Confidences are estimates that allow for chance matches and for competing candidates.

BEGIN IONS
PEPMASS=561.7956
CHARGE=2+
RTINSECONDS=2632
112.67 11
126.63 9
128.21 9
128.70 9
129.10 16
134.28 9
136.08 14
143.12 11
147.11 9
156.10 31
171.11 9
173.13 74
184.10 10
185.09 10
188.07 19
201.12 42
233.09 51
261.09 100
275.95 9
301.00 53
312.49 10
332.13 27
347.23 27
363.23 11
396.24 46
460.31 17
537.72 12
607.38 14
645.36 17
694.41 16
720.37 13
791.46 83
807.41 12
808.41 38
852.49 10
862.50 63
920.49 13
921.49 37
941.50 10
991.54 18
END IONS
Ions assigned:
- 129.10: y1-H2O
- 147.11: y1
- 185.09: int(PS)
- 233.09: a2
- 261.09: b2
- 332.13: b3
- 347.23: y2
- 396.24: y6++
- 460.31: y3
- 607.38: y4
- 645.36: int(PSFLK[Lactyl])
- 694.41: y5
- 791.46: y6
- 862.50: y7
- 991.54: y8
Possible identities:
1) MEAPSFLK[Lactyl]K - strong, 90%
PTMs: lactylation on K8
Chemical formula: C51H83N11O15S
Bonds covered: 8 of 8
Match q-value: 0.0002
Order not shown by the fragments: none

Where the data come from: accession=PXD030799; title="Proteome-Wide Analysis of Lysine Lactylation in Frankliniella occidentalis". Species of origin: Frankliniella sp. BIOUG14947-G11. Recorded for this sample: material: whole insect; extract: anti-lactyllysine immunoaffinity enrichment. The peptides come from proteins digested with trypsin. The mass spectrometer used was Q Exactive HF, with HCD as the fragmentation method.